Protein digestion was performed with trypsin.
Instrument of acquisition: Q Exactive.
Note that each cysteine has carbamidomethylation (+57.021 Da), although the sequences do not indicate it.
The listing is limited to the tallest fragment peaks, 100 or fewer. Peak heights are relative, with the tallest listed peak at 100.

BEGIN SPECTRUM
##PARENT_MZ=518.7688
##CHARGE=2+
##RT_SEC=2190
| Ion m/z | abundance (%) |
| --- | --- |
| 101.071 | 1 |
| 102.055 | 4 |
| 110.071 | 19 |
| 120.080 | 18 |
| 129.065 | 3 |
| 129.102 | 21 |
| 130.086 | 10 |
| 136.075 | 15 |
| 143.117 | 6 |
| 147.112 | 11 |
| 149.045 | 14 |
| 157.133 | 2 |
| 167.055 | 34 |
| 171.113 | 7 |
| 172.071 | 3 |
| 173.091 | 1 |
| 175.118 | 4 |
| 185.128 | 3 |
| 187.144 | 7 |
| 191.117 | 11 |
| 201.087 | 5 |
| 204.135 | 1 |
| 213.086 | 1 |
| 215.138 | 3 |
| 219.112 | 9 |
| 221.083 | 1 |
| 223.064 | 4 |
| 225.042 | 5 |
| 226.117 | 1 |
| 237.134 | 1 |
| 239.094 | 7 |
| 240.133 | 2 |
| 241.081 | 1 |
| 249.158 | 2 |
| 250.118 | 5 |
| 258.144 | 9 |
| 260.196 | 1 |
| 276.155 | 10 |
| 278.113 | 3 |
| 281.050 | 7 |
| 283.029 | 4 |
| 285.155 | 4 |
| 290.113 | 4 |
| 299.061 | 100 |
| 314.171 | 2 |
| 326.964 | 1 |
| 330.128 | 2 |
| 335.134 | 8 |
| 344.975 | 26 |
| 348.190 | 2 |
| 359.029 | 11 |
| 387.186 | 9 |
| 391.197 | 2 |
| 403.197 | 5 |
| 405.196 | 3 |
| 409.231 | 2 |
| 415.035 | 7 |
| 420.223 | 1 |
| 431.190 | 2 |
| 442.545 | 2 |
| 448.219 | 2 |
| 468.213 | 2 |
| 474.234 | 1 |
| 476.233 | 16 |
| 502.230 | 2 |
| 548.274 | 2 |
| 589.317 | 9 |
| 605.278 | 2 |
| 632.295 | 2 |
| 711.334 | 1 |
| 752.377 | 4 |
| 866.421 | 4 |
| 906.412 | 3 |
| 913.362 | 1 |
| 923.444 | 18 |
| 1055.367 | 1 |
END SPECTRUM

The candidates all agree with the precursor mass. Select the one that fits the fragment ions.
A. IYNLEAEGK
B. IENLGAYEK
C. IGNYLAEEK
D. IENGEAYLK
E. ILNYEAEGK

Choice C (IGNYLAEEK). b and y ions that find a matching peak: 4 for A, 3 for B, 11 for C, 3 for D and 3 for E.

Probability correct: 99%
Marked peaks:
147.112,y1
276.155,y2
405.196,y3
476.233,y4
589.317,y5
752.377,y6
866.421,y7
923.444,y8
171.113,b2
285.155,b3
448.219,b4
129.102,y1-18
130.086,y1-17
258.144,y2-18
387.186,y3-18
906.412,y8-17
431.190,b4-17
143.117,a2
420.223,a4
314.171,int. LAE
330.128,int. AEE
335.134,int. GNY
348.190,int. YLA
391.197,int. NYL
102.055,imm(E)
136.075,imm(Y)